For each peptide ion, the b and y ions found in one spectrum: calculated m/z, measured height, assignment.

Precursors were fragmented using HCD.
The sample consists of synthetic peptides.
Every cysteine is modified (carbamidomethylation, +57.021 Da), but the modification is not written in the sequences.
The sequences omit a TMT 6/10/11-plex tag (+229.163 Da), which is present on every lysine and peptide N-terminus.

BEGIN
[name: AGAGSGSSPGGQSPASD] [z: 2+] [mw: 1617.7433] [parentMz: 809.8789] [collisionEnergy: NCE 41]
          mz    intensity   assignment
     134.045          7.0           y1
     221.077         27.0           y2
     292.114         17.0           y3
     301.207         26.0           b1
     358.229         22.0           b2
     389.167         74.0           y4
     429.266         33.0           b3
     476.199         14.0           y5
     486.287         28.0           b4
     573.319         32.0           b5
     630.341         44.0           b6
     717.373         87.0           b7
     804.405        100.0           b8
     958.479         16.0          b10
    1015.501         22.0          b11
    1143.559         26.0          b12
    1230.591          5.0          b13
END

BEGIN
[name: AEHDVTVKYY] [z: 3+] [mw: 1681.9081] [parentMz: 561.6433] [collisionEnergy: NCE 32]
          mz    intensity   assignment
     182.081          1.0           y1
     284.158         17.0        b3^2+
     301.207          1.0           b1
     341.672        100.0        b4^2+
     345.145          3.0           y2
     391.206         23.0        b5^2+
     430.250         13.0           b2
     441.730         14.0        b6^2+
     491.264          2.0        b7^2+
     567.309          8.0           b3
     669.893          9.0        b8^2+
     682.336         19.0           b4
     702.402         35.0           y3
     781.404          4.0           b5
     801.471         21.0           y4
     882.452          2.0           b6
     902.518         34.0           y5
    1001.587          7.0           y6
    1116.614          3.0           y7
END

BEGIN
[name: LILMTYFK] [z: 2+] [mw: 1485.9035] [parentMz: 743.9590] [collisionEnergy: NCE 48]
          mz    intensity   assignment
     343.254        100.0           b1
     376.276         22.0           y1
     456.338         52.0           b2
     523.344         15.0           y2
     569.422         28.0           b3
     686.407          7.0           y3
     700.463         10.0           b4
     787.455          5.0           y4
     801.511          4.0           b5
     918.496          3.0           y5
    1031.580          2.0           y6
END

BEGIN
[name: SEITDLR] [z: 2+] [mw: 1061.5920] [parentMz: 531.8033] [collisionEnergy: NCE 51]
          mz    intensity   assignment
     175.119        100.0           y1
     288.203         69.0           y2
     317.202         15.0           b1
     446.245         39.0           b2
     559.329          8.0           b3
     660.377          2.0           b4
     775.404          5.0           b5
END

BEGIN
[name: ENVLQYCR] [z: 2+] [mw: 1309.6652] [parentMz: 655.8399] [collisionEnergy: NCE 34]
          mz    intensity   assignment
     175.119         93.0           y1
     335.150         15.0           y2
     359.213         66.0           b1
     473.256         55.0           b2
     498.213         18.0           y3
     572.324        100.0           b3
     626.271         19.0           y4
     685.408         85.0           b4
     739.356         25.0           y5
     813.467         85.0           b5
     838.424         13.0           y6
     952.467         34.0           y7
     976.530         21.0           b6
    1136.561         11.0           b7
END

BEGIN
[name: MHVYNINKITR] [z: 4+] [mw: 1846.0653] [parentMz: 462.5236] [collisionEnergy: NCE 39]
          mz    intensity   assignment
     175.119         18.0           y1
     249.638         25.0        b2^2+
     276.167          4.0           y2
     299.173          7.0        b3^2+
     361.211         54.0           b1
     373.758          4.0        y4^2+
     380.704          2.0        b4^2+
     389.251          3.0           y3
     430.779         18.0        y5^2+
     437.726          6.0        b5^2+
     487.321         19.0        y6^2+
     498.270        100.0           b2
     544.343         43.0        y7^2+
     597.338         14.0           b3
     625.875         46.0        y8^2+
     675.409          4.0        y9^2+
     860.552          1.0           y5
     874.444          1.0           b5
END

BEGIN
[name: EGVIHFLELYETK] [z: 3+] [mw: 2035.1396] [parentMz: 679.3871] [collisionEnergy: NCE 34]
          mz    intensity   assignment
     376.276         32.0           y1
     383.226        100.0        b5^2+
     456.761         71.0        b6^2+
     477.323         37.0           y2
     513.303         27.0        b7^2+
     515.303          9.0           b3
     577.824         85.0        b8^2+
     606.366         39.0           y3
     628.387         67.0           b4
     634.366         27.0        b9^2+
     765.446         16.0           b5
     769.429         49.0           y4
     882.513         27.0           y5
    1011.556         26.0           y6
    1124.640          7.0           y7
END

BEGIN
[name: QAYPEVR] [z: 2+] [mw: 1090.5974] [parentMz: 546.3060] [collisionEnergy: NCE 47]
          mz    intensity   assignment
     175.119        100.0           y1
     274.187         94.0           y2
     358.229         61.0           b1
     429.266         96.0           b2
     500.283         17.0           y4
     592.329         70.0           b3
     663.346          6.0           y5
     734.383         14.0           y6
     818.425         11.0           b5
END

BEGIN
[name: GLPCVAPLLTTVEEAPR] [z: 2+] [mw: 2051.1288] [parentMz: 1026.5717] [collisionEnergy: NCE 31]
          mz    intensity   assignment
     272.172         10.0           y2
     287.192         16.0           b1
     343.209         20.0           y3
     400.276        100.0           b2
     472.251         12.0           y4
     657.359         12.0           b4
     756.428         31.0           b5
     801.410          4.0           y7
     826.937         10.0       y15^2+
     827.465         44.0           b6
    1015.542          4.0           y9
    1037.602          5.0           b8
    1150.686          3.0           b9
    1225.679         58.0          y11
    1296.716         36.0          y12
    1395.784         12.0          y13
    1580.892          6.0          b13
    1652.868         98.0          y15
    1709.935          5.0          b14
END

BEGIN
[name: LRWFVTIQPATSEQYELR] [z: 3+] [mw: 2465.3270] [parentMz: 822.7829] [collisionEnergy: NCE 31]
          mz    intensity   assignment
     175.119          7.8           y1
     288.203          7.8           y2
     343.254          3.9           b1
     416.755          2.0        b4^2+
     417.246          2.0           y3
     466.289          2.0        b5^2+
     516.813         17.7        b6^2+
     573.355         23.5        b7^2+
     580.309          3.9           y4
     597.293         17.7       y10^2+
     637.385        100.0        b8^2+
     685.911          3.9        b9^2+
     708.367          5.9           y5
     721.430          9.8       b10^2+
     771.953          5.9       b11^2+
     815.469          2.0       b12^2+
     837.410          3.9           y6
     879.991          3.9       b13^2+
     924.442         13.7           y7
     931.572          3.9           b5
     944.020          3.9       b14^2+
    1025.490         17.7           y8
    1032.619          7.8           b6
    1090.073          5.9       b16^2+
    1096.527         11.8           y9
    1145.703         13.7           b7
    1193.580         82.4          y10
    1273.762         21.6           b8
    1321.638          9.8          y11
    1434.722          2.0          y12
END

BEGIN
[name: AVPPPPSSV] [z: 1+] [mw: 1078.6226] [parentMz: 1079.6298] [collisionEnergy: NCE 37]
          mz    intensity   assignment
     205.118          3.0           y2
     292.150          2.0           y3
     301.207         52.0           b1
     389.203         22.0           y4
     400.276         55.0           b2
     486.256        100.0           y5
     497.328         10.0           b3
     583.309         57.0           y6
     680.361         43.0           y7
END

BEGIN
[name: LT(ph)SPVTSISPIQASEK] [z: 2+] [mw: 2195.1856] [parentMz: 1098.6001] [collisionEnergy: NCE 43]
          mz    intensity   assignment
     343.254         94.0           b1
     376.276        100.0           y1
     505.318         30.0           y2
     592.350         68.0           y3
     663.387         42.0           y4
     791.446         26.0           y5
    1001.583         48.0           y7
    1088.615         25.0           y8
END

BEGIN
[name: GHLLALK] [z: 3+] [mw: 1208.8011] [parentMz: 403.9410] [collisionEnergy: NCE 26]
          mz    intensity   assignment
     212.629         10.0        b2^2+
     245.184          2.0        y2^2+
     269.171         50.0        b3^2+
     287.192          2.0           b1
     325.713         38.0        b4^2+
     337.244          1.0        y4^2+
     361.232         31.0        b5^2+
     376.276         50.0           y1
     417.774          1.0        b6^2+
     424.251         94.0           b2
     489.360         60.0           y2
     537.335         59.0           b3
     560.397        100.0           y3
     650.419          5.0           b4
     673.481         19.0           y4
     721.456          5.0           b5
END

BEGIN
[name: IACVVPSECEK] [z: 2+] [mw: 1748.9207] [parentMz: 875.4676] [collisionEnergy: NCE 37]
          mz    intensity   assignment
     343.254         51.0           b1
     376.276         35.0           y1
     414.291         37.0           b2
     489.742          2.0        y6^2+
     505.318         12.0           y2
     574.322         93.0           b3
     665.349         22.0           y3
     673.390         74.0           b4
     772.459         49.0           b5
     794.392          9.0           y4
     881.424         10.0           y5
     956.544          2.0           b7
     978.476        100.0           y6
    1077.545         18.0           y7
    1085.586          2.0           b8
    1176.613          4.0           y8
    1245.617          1.0           b9
    1336.644          4.0           y9
    1374.660          1.0          b10
    1407.681          8.0          y10
END